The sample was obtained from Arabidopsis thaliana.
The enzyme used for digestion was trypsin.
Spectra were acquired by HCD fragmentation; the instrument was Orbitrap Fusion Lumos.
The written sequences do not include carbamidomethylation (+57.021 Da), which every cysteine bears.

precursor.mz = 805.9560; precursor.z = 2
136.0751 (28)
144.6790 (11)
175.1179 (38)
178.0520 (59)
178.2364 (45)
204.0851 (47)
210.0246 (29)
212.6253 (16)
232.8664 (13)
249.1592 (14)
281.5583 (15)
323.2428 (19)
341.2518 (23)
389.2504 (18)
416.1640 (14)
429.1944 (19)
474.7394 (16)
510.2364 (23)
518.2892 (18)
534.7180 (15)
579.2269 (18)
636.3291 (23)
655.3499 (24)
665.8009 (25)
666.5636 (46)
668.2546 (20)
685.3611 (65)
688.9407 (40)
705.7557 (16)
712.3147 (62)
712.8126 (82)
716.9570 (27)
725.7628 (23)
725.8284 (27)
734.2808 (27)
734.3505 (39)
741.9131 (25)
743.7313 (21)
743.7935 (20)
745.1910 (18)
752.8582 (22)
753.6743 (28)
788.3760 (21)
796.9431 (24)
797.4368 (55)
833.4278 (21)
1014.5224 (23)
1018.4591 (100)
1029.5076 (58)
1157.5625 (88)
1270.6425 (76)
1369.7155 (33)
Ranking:
1. KLVLQCTLHETIR (confidence 0.99)
PTMs: only the fixed ones
Elemental formula: C70H123N21O20S
Calculated mass: 1609.8974 Da
Intensity explained: 32%
Cleavages seen: 8 of 12
Neutral mass: 1609.897 Da
Order not fixed by the main ion series: K1-L2, C6-L8, T11-I12
Peak annotations: {"175.1179": "y1", "323.2428": "b3-H2O", "341.2518": "b3", "389.2504": "y3", "518.2892": "y4", "655.3499": "y5", "685.3611": "y11²⁺", "796.9431": "parent-H2O²⁺", "797.4368": "parent-NH3²⁺", "1029.5076": "y8", "1157.5625": "y9", "1270.6425": "y10", "1369.7155": "y11"}